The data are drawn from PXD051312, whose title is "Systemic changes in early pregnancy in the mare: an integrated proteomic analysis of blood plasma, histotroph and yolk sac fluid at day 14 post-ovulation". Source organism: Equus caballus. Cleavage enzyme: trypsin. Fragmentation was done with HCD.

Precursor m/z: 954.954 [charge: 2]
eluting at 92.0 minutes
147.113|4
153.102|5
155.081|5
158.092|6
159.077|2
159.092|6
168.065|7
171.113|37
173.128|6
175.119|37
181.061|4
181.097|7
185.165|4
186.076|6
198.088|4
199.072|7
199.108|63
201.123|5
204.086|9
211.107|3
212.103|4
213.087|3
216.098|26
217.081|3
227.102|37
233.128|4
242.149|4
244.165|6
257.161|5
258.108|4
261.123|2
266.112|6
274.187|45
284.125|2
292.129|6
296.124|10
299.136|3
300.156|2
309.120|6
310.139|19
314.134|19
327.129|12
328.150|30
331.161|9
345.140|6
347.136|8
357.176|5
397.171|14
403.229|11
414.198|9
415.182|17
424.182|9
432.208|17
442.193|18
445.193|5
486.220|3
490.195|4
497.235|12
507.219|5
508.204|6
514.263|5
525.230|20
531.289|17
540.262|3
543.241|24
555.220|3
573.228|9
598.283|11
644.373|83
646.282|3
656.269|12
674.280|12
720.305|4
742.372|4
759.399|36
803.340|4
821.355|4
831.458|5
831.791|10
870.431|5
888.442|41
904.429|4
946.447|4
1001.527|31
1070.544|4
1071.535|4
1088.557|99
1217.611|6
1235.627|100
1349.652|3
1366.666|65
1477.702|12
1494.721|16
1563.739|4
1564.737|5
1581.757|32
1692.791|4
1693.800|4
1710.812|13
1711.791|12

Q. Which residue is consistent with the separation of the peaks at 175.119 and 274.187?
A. The residue mass of valine (V) is 99.068, which matches the gap of 99.068.

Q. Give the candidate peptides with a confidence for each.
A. TPESQMFSIEDIQEVR (confidence 99%)

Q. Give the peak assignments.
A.
y1-NH3	158.09
a2	171.11
SI-CO internal	173.13
y1	175.12
b2-H2O	181.10
SQ-H2O internal	198.09
ES-H2O internal	199.07
b2	199.11
SI internal	201.12
SQ internal	216.10
ES internal	217.08
PE internal	227.10
IQ internal	242.15
y2-NH3	257.16
QE internal	258.11
y2	274.19
PES-H2O internal	296.12
a3	300.16
b3-H2O	310.14
PES internal	314.13
ESQ-H2O internal	327.13
b3	328.15
ESQ internal	345.14
SQM internal	347.14
DIQ internal	357.18
b4-H2O	397.17
y3	403.23
b4	415.18
PESQ internal	442.19
SIED internal	445.19
EDIQ internal	486.22
y4-NH3	514.26
b5-H2O	525.23
y4	531.29
b5	543.24
y5	644.37
a6	646.28
b6-H2O	656.27
b6	674.28
PESQMF internal	720.31
y6-NH3	742.37
y6	759.40
b7-H2O	803.34
b7	821.36
y7-H2O	870.43
y7	888.44
y15^2	904.43
precursor-NH3^2	946.45
y8	1001.53
y9-H2O	1070.54
y9-NH3	1071.54
y9	1088.56
y10-H2O	1217.61
y10	1235.63
y11	1366.67
y12-NH3	1477.70
y12	1494.72
y13-H2O	1563.74
y13-NH3	1564.74
y13	1581.76
y14-H2O	1692.79
y14-H2O M+1	1693.80
y14	1710.81

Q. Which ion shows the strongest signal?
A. m/z: 1235.627 | Ion: y10 | Description: the last 10 residues (FSIEDIQEVR), charge 1+

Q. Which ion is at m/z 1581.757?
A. The peak at m/z 1581.757 is y13: the last 13 residues (SQMFSIEDIQEVR), charge 1+.